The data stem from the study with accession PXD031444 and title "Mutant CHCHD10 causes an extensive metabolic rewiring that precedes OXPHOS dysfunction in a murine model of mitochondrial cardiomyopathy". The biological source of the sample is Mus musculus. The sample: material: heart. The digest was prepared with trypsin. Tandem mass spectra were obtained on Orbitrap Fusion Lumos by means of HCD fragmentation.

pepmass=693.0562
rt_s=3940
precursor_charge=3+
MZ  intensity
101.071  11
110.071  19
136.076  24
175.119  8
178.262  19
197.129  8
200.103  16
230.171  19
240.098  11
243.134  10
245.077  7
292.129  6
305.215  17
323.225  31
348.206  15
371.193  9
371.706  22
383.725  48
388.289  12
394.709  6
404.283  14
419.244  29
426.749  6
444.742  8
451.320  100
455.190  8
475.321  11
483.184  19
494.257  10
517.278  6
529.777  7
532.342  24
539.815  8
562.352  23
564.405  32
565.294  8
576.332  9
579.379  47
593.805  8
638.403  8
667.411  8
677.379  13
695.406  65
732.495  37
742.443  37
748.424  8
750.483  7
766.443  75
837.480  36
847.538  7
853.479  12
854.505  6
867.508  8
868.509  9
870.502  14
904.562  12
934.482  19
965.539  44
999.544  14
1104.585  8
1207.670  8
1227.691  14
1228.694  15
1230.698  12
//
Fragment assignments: y1 at 451.320 | y2 at 579.379 | y3 at 742.443 | y4 at 870.502 | y5 at 999.544 | b1 at 404.283 | b2 at 475.321 | b3 at 532.342 | b4 at 695.406 | b5 at 766.443 | b6 at 837.480 | b7 at 965.539 | b9 at 1207.670 | y2-NH3 at 562.352 | y4-NH3 at 853.479 | a4 at 667.411 | int. AQ at 200.103 | int. LE at 243.134 | int. QY at 292.129 | int. QLE at 371.193 | immonium Q at 101.071 | immonium Y at 136.076 | cleaved tag at 305.215
Best candidate: (+304.21)-VAGYAAQLEQYQK(+304.21) (0.99)
PTMs: a TMTpro tag on the N-terminus and a TMTpro tag on K13
Formula: C82[13C]14H151N19[15N]4O27
Backbone bonds with an ion: 12 of 12
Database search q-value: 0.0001
Protein match: Alpha-soluble NSF attachment protein (Napa, Q9DB05)
Position in protein: 168-180
Observed mass: 2076.147 Da
Stretches of unproven order: none